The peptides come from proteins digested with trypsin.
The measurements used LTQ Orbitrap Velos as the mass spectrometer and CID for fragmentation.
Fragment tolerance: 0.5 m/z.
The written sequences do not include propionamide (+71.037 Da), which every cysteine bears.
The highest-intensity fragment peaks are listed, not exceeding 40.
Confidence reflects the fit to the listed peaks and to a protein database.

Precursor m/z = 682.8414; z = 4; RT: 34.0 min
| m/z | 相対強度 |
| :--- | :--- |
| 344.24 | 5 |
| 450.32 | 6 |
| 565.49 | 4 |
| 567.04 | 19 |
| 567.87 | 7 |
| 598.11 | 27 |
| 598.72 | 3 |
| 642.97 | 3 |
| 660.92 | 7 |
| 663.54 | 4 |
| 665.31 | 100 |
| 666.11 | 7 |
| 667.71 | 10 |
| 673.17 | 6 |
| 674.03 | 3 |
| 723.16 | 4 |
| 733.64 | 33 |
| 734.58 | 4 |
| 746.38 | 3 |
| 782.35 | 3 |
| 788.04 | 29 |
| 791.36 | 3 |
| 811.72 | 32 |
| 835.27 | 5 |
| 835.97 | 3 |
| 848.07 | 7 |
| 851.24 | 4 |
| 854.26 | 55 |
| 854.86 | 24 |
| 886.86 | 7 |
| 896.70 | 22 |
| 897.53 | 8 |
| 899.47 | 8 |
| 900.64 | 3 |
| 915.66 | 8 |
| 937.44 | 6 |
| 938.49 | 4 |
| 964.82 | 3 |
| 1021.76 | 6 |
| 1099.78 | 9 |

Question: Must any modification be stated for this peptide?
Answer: Modifications to report: none.

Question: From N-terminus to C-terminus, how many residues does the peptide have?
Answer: 25 amino acid residues.

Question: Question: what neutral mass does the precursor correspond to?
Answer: 2727.336 Da, where the mass equals 4 times (m/z − 1.00728).

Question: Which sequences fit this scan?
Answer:
- APGAAYPTAHPPLAEQQEPDCPIRK - 99%

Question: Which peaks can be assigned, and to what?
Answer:
344.24,y_5 2+
450.32,y_7 2+
598.11,y_15 3+
642.97,y_10 2+
667.71,y_17 3+
723.16,b_15 2+
733.64,y_19 3+
782.35,b_9-H2O
788.04,y_20 3+
811.72,y_21 3+
848.07,y_14 2+
854.26,y_23 3+
896.70,y_15 2+
899.47,y_7
900.64,y_7 isotope
915.66,b_18 2+
937.44,b_10
938.49,b_10 isotope
1021.76,b_20 2+
1099.78,y_19 2+ or b_21-H2O 2+

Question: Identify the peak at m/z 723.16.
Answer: The peak at m/z 723.16 comes from b_15 2+, that is, the first 15 residues (APGAAYPTAHPPLAE), charge 2+.

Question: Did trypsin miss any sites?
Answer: Yes; the enzyme missed 1, after R24.

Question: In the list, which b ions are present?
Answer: b10, b15, b18 and b20.